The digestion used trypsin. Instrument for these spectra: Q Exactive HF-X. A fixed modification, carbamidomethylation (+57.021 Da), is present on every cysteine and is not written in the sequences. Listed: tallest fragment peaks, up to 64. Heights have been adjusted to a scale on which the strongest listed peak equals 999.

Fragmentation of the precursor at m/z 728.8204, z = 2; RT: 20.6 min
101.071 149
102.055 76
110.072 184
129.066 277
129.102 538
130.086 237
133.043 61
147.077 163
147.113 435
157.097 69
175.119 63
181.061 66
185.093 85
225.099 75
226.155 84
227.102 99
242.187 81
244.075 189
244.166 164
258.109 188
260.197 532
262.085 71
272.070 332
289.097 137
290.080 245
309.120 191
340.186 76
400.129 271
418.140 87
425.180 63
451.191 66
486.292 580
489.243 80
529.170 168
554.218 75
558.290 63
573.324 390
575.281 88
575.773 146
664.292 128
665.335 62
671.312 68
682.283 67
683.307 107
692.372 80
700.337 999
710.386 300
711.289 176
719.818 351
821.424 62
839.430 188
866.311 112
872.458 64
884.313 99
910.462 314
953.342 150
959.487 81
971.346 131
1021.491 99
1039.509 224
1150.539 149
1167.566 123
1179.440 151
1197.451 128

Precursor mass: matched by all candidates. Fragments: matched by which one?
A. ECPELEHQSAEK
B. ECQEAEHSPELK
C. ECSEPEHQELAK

ECQEAEHSPELK (B). The counts of b and y ions that match are 4 for A, 14 for B and 4 for C.

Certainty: near certain, 99%
What each peak is:
147.113  y1
260.197  y2
486.292  y4
573.324  y5
710.386  y6
839.430  y7
910.462  y8
1039.509  y9
1167.566  y10
290.080  b2
418.140  b3
884.313  b7
971.346  b8
1197.451  b10
129.102  y1-H2O
130.086  y1-NH3
242.187  y2-H2O
692.372  y6-H2O
821.424  y7-H2O
1021.491  y9-H2O
1150.539  y10-NH3
575.281  y10-H2O(2+)
575.773  y10-NH3(2+)
272.070  b2-H2O
400.129  b3-H2O
529.170  b4-H2O
866.311  b7-H2O
953.342  b8-H2O
1179.440  b10-H2O
102.055  a1
262.085  a2
719.818  parent-H2O(2+)
157.097  int. SP-CO
185.093  int. SP
225.099  int. HS
227.102  int. PE
258.109  int. QE
289.097  int. CQ
340.186  int. PEL
425.180  int. AEHS
451.191  int. EHSP
101.071  Q immonium
110.072  H immonium
133.043  C(cam) immonium